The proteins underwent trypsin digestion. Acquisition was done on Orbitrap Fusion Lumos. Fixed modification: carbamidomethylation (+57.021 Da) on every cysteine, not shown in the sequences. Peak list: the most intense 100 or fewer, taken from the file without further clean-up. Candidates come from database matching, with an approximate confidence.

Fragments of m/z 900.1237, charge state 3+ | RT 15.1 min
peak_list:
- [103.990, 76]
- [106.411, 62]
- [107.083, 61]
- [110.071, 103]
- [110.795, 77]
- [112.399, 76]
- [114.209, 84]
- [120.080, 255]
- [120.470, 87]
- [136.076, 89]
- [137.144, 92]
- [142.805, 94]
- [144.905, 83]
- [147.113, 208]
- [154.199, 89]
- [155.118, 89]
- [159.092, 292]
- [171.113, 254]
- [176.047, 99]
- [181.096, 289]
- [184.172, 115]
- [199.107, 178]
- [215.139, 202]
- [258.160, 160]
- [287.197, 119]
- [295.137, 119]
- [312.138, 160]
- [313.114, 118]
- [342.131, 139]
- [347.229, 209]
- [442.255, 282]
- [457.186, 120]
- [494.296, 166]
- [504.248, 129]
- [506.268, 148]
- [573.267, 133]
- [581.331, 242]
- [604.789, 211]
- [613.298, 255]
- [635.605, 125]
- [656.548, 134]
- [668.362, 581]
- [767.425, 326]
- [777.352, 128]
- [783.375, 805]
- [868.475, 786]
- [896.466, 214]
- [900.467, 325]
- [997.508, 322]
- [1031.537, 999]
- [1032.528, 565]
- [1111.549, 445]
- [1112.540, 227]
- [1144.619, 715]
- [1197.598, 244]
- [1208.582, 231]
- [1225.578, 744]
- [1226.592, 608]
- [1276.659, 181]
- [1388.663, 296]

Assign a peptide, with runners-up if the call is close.
WVRPEDLTNNPTMIYTVSSFSIK (prob. 0.99)

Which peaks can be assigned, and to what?
120.080: imm F, 136.076: imm Y, 147.113: y1, 159.092: imm W, 171.113: int(PT-CO), 181.096: int(PT-H2O), 199.107: int(PT), 215.139: int(LT), 258.160: a2, 342.131: int(PED), 347.229: y3, 442.255: b3, 494.296: y4, 581.331: y5, 604.789: b10-NH3++, 613.298: b10++, 767.425: y7, 783.375: b6, 868.475: y8, 896.466: b7, 997.508: b8, 1031.537: y9, 1111.549: b9, 1144.619: y10, 1197.598: a10, 1208.582: b10-NH3, 1225.578: b10, 1226.592: b10 M+1

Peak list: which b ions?
b3, b6, b7, b8, b9 and b10.

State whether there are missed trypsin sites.
Missed cleavages: none.

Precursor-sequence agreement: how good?
The calculated value is m/z 900.1230, and the resulting error is +0.8 ppm.